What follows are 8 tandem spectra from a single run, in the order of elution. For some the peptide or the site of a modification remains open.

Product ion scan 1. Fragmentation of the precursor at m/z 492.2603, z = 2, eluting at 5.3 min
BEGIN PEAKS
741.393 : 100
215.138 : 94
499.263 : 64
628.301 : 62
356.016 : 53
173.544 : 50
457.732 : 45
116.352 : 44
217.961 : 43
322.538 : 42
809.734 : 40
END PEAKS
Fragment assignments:
y5	499.263
y6 +E	628.301
y7 +L	741.393
a2	215.138
Top candidate: EILESHGAK [75%]

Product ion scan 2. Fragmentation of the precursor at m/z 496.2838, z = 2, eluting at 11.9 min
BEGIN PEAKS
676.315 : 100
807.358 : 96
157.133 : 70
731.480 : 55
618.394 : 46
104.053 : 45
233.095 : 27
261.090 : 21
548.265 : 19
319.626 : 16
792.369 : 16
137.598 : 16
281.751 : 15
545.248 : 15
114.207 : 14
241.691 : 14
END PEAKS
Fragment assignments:
y5	618.394
y6 +I	731.480
b2 +ME	261.090
a2	233.095
immonium M	104.053
Top candidate: MEITITKR [60%]

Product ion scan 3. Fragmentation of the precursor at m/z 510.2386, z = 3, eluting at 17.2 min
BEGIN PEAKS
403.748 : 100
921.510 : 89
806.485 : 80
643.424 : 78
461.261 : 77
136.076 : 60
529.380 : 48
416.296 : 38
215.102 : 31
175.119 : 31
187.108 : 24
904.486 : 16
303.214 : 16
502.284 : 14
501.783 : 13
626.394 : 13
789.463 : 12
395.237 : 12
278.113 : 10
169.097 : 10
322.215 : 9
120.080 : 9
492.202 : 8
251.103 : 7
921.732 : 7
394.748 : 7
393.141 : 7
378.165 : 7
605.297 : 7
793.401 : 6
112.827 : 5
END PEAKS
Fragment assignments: none made
Top candidate: no confident match
Some peaks fit a peptide that may have been co-isolated: VDYNLLKR/2 at m/z 510.79, with y1 175.119, b2 215.102, y2 303.214, b3 378.165, y3 416.296, y4 529.380, b5 605.297, y5 643.424, y6 806.485, y7 921.510

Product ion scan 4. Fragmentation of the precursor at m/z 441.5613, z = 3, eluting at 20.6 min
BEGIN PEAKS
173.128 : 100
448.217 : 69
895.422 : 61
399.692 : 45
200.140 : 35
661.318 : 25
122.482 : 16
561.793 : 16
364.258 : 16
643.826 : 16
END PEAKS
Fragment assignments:
y5	661.318
y6++ +H	399.692
y7 +P	895.422
y7++	448.217
a2	173.128
Top candidate: SLNLPHEDELR [90%]

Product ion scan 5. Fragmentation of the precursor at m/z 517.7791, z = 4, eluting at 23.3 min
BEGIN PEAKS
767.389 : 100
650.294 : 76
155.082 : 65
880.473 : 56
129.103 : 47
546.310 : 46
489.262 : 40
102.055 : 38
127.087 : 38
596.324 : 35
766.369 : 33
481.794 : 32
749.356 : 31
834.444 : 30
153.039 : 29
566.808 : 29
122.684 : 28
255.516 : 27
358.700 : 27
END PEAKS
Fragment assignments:
y6	650.294
y7 +V	749.356
b10++	481.794
b11++ +E	546.310
y1-H2O	129.103
immonium E	102.055
Top candidate: IKVHTGVGVAEVEVSDDSVK [60%]

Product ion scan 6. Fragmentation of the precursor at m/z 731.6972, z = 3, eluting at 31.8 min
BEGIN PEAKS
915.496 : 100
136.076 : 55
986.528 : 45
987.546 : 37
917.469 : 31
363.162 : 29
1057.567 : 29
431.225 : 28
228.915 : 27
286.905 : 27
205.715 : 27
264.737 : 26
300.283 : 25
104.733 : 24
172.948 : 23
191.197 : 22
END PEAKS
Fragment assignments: none made
Top candidate: no reliable match

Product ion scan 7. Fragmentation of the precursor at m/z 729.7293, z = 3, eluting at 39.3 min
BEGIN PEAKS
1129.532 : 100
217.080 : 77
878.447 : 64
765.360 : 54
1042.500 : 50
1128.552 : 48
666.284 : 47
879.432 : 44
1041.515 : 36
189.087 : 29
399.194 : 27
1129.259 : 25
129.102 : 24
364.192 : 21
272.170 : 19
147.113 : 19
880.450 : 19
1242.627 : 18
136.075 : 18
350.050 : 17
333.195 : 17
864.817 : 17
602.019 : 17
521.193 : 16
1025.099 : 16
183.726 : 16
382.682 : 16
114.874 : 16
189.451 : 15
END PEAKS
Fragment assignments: none made
Top candidate: unidentified

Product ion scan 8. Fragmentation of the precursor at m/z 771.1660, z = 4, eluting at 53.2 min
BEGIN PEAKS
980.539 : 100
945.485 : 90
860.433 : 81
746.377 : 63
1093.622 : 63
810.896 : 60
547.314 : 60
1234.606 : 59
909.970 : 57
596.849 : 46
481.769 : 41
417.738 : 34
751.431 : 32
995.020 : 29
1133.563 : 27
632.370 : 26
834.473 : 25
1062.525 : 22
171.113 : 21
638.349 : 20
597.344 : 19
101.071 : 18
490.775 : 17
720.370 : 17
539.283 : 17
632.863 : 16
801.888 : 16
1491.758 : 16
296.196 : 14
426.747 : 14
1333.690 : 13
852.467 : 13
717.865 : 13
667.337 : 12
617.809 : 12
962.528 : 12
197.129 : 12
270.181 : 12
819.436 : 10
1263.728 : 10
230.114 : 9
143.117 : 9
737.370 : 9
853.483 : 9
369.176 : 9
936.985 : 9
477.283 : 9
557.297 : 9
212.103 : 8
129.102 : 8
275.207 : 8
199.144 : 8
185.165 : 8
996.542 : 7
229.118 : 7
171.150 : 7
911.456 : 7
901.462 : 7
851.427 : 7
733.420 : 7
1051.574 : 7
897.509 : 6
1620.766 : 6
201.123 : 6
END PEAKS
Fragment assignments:
y2 +KK	275.207
y4 +AM	477.283
y6 +NE	720.370
y7 +V	819.436
y9 +DQ	1062.525
y10 +A	1133.563
y11 +T	1234.606
y11++	617.809
y12 +V	1333.690
y12++	667.337
y13++ +T	717.865
y14 +G	1491.758
y14++	746.377
y15++ +E	810.896
y16++ +V	860.433
y17++ +V	909.970
y18++ +A	945.485
y19++ +V	995.020
y20++ +L	1051.574
b2 +PV	197.129
b3 +V	296.196
b7	638.349
b8 +L	751.431
b10 +TQ	980.539
b11 +L	1093.622
b13 +VA	1263.728
y1-H2O	129.102
y14-H2O++	737.370
y15-H2O++	801.888
y16-H2O++	851.427
y17-NH3++	901.462
b8-H2O	733.420
b9-H2O	834.473
internal VA-CO	143.117
internal VA	171.113
internal VV-CO	171.150
internal VV	199.144
internal SL	201.123
internal TQ-H2O	212.103
internal VE	229.118
internal TQ	230.114
internal VAV	270.181
internal PTGSLT	557.297
immonium Q	101.071
Top candidate: PVVPTGSLTQLVAVVEGTVTADQVNEAMKK [60%]; or VPVPTGSLTQLVAVVEGTVTADQVNEAMKK [15%]
The peaks leave doubt about the order of one residue pair.

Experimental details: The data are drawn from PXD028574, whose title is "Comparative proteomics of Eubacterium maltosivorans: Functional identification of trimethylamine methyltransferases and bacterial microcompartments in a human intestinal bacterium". Material from Eubacterium maltosivorans was analysed. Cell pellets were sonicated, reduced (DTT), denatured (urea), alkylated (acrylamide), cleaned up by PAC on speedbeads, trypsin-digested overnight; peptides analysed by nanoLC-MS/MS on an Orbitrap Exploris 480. The sample: material: cells; medium: basal medium with 2.5 g/L peptone and 2.5 g/L yeast extract; treatment: betaine; dose: 20 mM; time: late exponential phase. The proteins had been digested by trypsin. Acquisition details: instrument Orbitrap Exploris 480, fragmentation HCD.